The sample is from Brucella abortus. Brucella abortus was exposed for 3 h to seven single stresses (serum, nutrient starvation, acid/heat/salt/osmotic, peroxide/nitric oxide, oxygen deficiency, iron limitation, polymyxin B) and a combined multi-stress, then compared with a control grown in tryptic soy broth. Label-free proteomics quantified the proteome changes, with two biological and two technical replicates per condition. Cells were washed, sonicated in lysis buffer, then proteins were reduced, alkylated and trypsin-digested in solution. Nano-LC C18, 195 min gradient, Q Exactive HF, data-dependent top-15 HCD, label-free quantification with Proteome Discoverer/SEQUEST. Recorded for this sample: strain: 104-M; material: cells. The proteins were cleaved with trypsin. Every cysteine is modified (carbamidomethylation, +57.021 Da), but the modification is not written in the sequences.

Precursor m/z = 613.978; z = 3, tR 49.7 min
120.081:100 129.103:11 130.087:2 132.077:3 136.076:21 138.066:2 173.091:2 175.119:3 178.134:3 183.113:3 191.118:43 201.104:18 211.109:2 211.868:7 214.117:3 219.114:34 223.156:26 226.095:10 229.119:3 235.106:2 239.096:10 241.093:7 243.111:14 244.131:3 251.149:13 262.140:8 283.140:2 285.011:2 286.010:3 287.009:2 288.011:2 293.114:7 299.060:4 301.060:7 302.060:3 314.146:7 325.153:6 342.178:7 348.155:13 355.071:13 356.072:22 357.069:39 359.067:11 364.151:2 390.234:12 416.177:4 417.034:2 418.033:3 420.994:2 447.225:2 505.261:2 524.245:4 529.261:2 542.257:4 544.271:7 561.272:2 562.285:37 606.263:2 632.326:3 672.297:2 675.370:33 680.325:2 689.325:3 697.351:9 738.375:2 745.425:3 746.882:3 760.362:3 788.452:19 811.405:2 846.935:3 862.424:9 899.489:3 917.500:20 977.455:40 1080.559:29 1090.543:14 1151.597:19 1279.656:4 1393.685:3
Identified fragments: imm F = 120.081, a2 = 191.118, y5 = 562.285, b2 = 219.114, y6 = 675.370, y9 = 1080.559, imm Y = 136.076, y8 = 917.500, y10 = 1151.597, y7 = 788.452, b2-H2O = 201.104, internal-NQ = 243.111, b3 = 348.155, y3 = 390.234, y1-H2O = 129.103, y12++ = 697.351, y2 = 262.140, y5-H2O = 544.271, internal-VNQ = 342.178, internal-YE = 293.114, internal-NQA = 314.146, internal-GDKD = 416.177, y11 = 1279.656, y8-H2O = 899.489, y12 = 1393.685, y13++ = 746.882, internal-VN = 214.117, y2-H2O = 244.131, y15++ = 846.935, b7 = 760.362, b6 = 689.325, internal-EV = 229.119, b5 = 561.272, y14++ = 811.405, b4 = 447.225, y4 = 505.261, b6-NH3 = 672.297, y1-NH3 = 130.087, y13-NH3++ = 738.375, internal-EV-H2O = 211.109, internal-AYE = 364.151, internal-AY = 235.106
Proposed sequence: FAEVNQAYEIIGDKDK
Reliability: 0.99
PTMs: none | Backbone bonds with an ion: 14 of 15